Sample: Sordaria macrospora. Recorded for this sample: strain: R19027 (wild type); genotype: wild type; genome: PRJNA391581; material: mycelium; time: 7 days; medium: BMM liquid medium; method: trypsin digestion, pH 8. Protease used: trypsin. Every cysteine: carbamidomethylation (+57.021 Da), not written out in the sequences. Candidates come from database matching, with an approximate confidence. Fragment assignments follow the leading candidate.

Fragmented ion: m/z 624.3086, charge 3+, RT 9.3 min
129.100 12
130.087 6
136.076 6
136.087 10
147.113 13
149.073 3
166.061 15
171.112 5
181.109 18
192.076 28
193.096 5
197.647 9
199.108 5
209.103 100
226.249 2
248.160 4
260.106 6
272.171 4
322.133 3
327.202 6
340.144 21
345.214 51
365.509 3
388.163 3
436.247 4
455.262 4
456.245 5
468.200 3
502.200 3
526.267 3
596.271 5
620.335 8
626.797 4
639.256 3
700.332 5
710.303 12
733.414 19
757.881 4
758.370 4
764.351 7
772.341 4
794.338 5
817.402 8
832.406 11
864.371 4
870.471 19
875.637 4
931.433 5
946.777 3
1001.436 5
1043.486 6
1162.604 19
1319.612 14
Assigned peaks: 147.113 y1; 248.160 y2; 345.214 y3; 620.335 y5; 733.414 y6; 870.471 y7; 209.103 b2; 340.144 b3; 468.200 b4; 596.271 b5; 710.303 b6; 864.371 b8; 1001.436 b9; 130.087 y1-17; 327.202 y3-18; 455.262 y4-18; 456.245 y4-17; 757.881 y13-17^2+; 322.133 b3-18; 181.109 a2; 171.112 int(PT-28); 199.108 int(PT); 260.106 int(MQ); 388.163 int(MQQ)
Best hit: AHMQQNPGHHLFQPTK
Posterior probability: 0.99
Mods: none | Elemental formula: C82H123N27O22S | Monoisotopic mass: 1869.9057 Da | Share of listed intensity explained: 61% | Precursor neutral mass: 1869.904 Da